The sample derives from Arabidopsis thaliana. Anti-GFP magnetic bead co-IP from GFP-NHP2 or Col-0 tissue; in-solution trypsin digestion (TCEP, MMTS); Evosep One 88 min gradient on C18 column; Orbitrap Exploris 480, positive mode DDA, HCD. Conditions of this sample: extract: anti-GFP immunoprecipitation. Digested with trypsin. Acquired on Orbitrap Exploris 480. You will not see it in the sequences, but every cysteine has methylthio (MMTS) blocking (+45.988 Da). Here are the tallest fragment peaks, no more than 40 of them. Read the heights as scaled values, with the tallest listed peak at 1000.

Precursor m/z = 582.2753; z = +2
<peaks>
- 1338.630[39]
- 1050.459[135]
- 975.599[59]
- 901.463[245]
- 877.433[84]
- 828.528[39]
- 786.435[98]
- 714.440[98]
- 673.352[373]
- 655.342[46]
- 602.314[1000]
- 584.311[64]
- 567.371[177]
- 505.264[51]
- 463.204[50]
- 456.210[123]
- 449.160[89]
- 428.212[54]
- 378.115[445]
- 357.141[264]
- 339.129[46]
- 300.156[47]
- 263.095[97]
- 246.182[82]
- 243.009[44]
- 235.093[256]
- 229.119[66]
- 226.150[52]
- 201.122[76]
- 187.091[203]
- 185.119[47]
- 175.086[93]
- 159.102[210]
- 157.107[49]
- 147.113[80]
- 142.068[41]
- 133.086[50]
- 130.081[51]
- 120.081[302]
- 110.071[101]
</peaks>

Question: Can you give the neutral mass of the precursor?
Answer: The m/z less the proton mass (1.00728), all multiplied by 2, is 1162.536 Da.

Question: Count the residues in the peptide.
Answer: 11 amino acid residues.

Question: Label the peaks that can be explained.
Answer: y1 +K = 147.113; y2 +V = 246.182; y5 +GSD = 505.264; y6 +P = 602.314; y7 +A = 673.352; y8 +L = 786.435; y9 +D = 901.463; y10 +C = 1050.459; b3 +LCD = 378.115; y7-H2O = 655.342; a2 = 235.093; int(DL-CO) = 201.122; int(DL) = 229.119; int(DLA) = 300.156; int(PGSD) = 357.141; int(PGSDV) = 456.210

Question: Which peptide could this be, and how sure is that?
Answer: LCDLAPGSDVK (confidence 99%)

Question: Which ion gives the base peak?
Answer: m/z 602.314, ion y6, the last 6 residues (PGSDVK), charge 1+.

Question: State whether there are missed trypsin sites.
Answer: None present.

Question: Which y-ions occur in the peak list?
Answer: y1, y2, y5, y6, y7, y8, y9 and y10.